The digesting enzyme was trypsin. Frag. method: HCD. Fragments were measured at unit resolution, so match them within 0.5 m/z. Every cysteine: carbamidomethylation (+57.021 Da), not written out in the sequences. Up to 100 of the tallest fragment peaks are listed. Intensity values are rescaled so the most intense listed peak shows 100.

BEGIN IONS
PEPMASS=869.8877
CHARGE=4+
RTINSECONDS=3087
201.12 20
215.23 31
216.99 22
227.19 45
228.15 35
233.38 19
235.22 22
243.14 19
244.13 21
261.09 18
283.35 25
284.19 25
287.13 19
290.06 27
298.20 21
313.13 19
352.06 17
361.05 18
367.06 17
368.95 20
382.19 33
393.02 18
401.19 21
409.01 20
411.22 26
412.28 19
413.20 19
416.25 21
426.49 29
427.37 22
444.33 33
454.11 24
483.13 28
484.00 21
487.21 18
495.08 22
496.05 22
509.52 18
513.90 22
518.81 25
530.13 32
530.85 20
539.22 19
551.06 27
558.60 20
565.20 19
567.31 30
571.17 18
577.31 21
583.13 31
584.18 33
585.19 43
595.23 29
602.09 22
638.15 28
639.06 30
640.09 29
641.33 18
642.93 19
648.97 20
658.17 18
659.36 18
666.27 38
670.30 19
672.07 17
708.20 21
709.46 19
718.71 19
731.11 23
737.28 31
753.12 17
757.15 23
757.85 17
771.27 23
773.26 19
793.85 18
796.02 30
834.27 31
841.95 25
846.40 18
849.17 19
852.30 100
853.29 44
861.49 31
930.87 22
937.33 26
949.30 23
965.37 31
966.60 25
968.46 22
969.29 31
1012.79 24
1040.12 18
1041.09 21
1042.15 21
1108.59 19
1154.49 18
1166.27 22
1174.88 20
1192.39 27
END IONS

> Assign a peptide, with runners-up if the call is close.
{"AGHTEAAVDLAEACGSPGAGVICEIMNEDGTM[Oxidation]AR": "secure, 98%"}

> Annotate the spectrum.
- 284.19: b6^2
- 367.06: b4
- 393.02: y3
- 483.13: b10^2
- 518.81: b11^2
- 539.22: a6
- 567.31: b6
- 577.31: y10^2
- 583.13: b12^2
- 638.15: b7
- 666.27: y6
- 737.28: b8
- 834.27: b9-18
- 852.30: b9
- 853.29: b9 13C
- 965.37: b10
- 969.29: y18^2
- 1041.09: y20^2

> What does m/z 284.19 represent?
You are looking at b6^2 at m/z 284.19, which corresponds to the first 6 residues (AGHTEA), charge 2+.

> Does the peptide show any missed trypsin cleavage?
No site was missed.

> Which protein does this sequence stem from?
Riboflavin biosynthesis protein RibBA (ribBA, P17620), residues 139 to 172.

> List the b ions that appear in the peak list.
b4, b6, b7, b8, b9, b10, b11 and b12.